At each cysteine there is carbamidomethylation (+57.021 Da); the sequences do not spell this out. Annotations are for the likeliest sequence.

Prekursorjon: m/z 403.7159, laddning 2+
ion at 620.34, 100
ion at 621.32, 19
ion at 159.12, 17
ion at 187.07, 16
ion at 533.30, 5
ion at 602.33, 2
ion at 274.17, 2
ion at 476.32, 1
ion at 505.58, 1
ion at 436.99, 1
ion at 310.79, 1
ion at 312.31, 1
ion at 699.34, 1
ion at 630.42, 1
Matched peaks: a2 159.12, b2 187.07, b3 274.17, y5 533.30, y6-H2O 602.33, y6 620.34, y6 isotope 621.32
Match: SVSGLSEK (prob. 90%)
Monoisotopic mass: 805.4181 Da
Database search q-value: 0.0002

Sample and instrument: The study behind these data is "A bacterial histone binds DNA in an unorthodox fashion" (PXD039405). Sample details: organism: Bdellovibrio bacteriovorus; material: cells; extract: sucrose gradient top fraction (soluble cytosolic proteins); method: LTQ Orbitrap Velos, CID, 120 min stepped gradient. Proteolysis was carried out with trypsin. Acquired with CID fragmentation. Fragment masses are of low resolution, good to about 0.5 m/z.